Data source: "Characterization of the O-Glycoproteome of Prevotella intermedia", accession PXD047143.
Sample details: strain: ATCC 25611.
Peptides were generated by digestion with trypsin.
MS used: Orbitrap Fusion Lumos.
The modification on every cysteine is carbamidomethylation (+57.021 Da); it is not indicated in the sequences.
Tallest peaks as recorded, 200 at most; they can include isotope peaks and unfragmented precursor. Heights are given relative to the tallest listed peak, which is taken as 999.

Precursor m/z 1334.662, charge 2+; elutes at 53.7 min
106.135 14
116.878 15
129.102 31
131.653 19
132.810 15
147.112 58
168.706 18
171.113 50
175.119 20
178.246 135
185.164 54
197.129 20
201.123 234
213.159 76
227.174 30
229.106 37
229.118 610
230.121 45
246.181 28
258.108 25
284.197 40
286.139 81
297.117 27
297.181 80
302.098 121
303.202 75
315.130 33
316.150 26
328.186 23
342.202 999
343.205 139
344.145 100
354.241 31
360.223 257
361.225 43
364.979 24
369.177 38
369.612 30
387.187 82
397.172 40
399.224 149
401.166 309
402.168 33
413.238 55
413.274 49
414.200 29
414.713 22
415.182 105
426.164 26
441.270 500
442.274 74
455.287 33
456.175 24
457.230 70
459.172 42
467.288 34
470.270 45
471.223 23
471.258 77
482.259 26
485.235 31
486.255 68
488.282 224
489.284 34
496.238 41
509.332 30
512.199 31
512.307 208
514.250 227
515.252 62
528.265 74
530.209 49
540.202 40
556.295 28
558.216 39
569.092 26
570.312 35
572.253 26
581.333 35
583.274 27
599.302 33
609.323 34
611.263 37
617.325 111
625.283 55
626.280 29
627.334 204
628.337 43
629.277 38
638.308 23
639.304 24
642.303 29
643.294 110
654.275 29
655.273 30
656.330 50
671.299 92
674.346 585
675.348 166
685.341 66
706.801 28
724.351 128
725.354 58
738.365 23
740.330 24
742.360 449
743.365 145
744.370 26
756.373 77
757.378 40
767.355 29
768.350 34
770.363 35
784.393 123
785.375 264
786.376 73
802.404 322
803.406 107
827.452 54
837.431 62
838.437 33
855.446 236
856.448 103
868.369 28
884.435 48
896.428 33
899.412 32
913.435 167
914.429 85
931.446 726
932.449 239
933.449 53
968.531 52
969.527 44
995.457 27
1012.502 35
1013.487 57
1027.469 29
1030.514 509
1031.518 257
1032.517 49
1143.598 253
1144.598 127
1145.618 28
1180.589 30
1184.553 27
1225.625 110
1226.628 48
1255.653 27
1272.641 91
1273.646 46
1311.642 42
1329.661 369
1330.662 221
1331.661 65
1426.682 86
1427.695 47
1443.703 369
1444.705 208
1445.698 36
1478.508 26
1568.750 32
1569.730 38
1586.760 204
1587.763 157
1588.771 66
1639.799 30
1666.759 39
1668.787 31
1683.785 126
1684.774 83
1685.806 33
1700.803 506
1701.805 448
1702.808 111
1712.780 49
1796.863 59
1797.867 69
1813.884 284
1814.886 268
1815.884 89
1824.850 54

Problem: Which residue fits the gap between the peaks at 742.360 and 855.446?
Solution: The distance between the peaks is 113.086, which fits the residue mass of leucine or isoleucine (L/I), 113.084.

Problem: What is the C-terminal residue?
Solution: Residue: lysine (K).

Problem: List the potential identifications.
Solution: DIIVADDIINE(me)NGEIVEQGEQGGVK
Probability: 0.90

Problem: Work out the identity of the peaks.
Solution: 129.102 (y_1-H2O) | 147.112 (y_1) | 171.113 (VA internal) | 185.164 (IV-CO internal) | 201.123 (a_2) | 213.159 (IV internal) | 227.174 (II internal) | 229.118 (b_2) | 230.121 (b_2 13C) | 246.181 (y_2) | 258.108 (NE(me) internal) | 284.197 (IVA internal) | 286.139 (VAD internal) | 297.117 (E(me)NG-H2O internal) | 302.098 (ADD internal) | 303.202 (y_3) | 315.130 (E(me)NG internal) | 342.202 (b_3) | 343.205 (b_3 13C) | 344.145 (DDI internal) | 360.223 (y_4) | 361.225 (y_4 13C) | 399.224 (IVAD internal) | 401.166 (VADD internal) | 402.168 (VADD internal 13C) | 413.274 (a_4) | 414.200 (NGEI internal) | 415.182 (ADDI internal) | 441.270 (b_4) | 442.274 (b_4 13C) | 457.230 (DDII internal) | 471.258 (y_5-NH3) | 485.235 (INE(me)N internal) | 488.282 (y_5) | 489.284 (y_5 13C) | 512.307 (b_5) | 609.323 (b_6-H2O) | 617.325 (y_6) | 627.334 (b_6) | 628.337 (b_6 13C) | 656.330 (y_7-H2O) | 674.346 (y_7) | 675.348 (y_7 13C) | 724.351 (b_7-H2O) | 725.354 (b_7-H2O 13C) | 742.360 (b_7) | 743.365 (b_7 13C) | 744.370 (b_7 13C2) | 784.393 (y_8-H2O) | 785.375 (y_8-NH3) | 786.376 (y_8-NH3 13C) | 802.404 (y_8) | 803.406 (y_8 13C) | 827.452 (a_8) | 837.431 (b_8-H2O) | 838.437 (b_8-H2O 13C) | 855.446 (b_8) | 856.448 (b_8 13C) | 913.435 (y_9-H2O) | 931.446 (y_9) | 932.449 (y_9 13C) | 933.449 (y_9 13C2) | 968.531 (b_9) | 969.527 (b_9 13C) | 1012.502 (y_10-H2O) | 1013.487 (y_10-NH3) | 1030.514 (y_10) | 1031.518 (y_10 13C) | 1032.517 (y_10 13C2) | 1143.598 (y_11) | 1144.598 (y_11 13C) | 1225.625 (b_11) | 1226.628 (b_11 13C) | 1272.641 (y_12) | 1273.646 (y_12 13C) | 1311.642 (y_13-H2O) | 1329.661 (y_13) | 1330.662 (y_13 13C) | 1331.661 (y_13 13C2) | 1426.682 (y_14-NH3) | 1427.695 (y_14-NH3 13C) | 1443.703 (y_14) | 1444.705 (y_14 13C) | 1445.698 (y_14 13C2) | 1568.750 (y_15-H2O) | 1569.730 (y_15-NH3) | 1586.760 (y_15) | 1587.763 (y_15 13C) | 1588.771 (y_15 13C2) | 1683.785 (y_16-NH3) | 1684.774 (y_16-NH3 13C) | 1700.803 (y_16) | 1701.805 (y_16 13C) | 1702.808 (y_16 13C2) | 1796.863 (y_17-NH3) | 1797.867 (y_17-NH3 13C) | 1813.884 (y_17) | 1814.886 (y_17 13C) | 1815.884 (y_17 13C2)